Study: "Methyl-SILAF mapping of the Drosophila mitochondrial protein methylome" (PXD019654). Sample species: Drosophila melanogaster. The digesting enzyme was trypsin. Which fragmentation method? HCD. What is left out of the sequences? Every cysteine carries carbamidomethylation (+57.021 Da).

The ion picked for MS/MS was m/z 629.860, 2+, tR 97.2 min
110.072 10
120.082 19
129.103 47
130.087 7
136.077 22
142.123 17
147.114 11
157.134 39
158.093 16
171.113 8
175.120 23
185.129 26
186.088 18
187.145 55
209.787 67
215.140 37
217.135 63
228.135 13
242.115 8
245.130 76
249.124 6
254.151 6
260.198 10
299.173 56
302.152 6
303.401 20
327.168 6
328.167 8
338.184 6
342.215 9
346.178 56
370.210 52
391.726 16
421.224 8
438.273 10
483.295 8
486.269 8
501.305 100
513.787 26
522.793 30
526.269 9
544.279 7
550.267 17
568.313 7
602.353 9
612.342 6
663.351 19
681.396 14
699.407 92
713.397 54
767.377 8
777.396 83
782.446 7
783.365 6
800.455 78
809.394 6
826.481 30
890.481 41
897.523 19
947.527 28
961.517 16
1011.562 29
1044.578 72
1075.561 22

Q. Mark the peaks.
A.
501.305 → y5
699.407 → y7
800.455 → y8
1044.578 → y10
346.178 → internal TPF
187.145 → a2
370.210 → internal PGSK
215.140 → b2
522.793 → y10++
947.527 → y9
513.787 → y10-H2O++
120.082 → immonium F
391.726 → y8-H2O++
681.396 → y7-H2O
260.198 → y2
602.353 → y6
242.115 → internal PGS
328.167 → internal TPF-H2O
483.295 → y5-H2O
544.279 → internal PFTPT
568.313 → internal PTPGSK
782.446 → y8-H2O

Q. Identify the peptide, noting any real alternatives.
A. ITPFTPTPGSKL [firm, 99%]

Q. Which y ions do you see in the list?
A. y2, y5, y6, y7, y8, y9 and y10.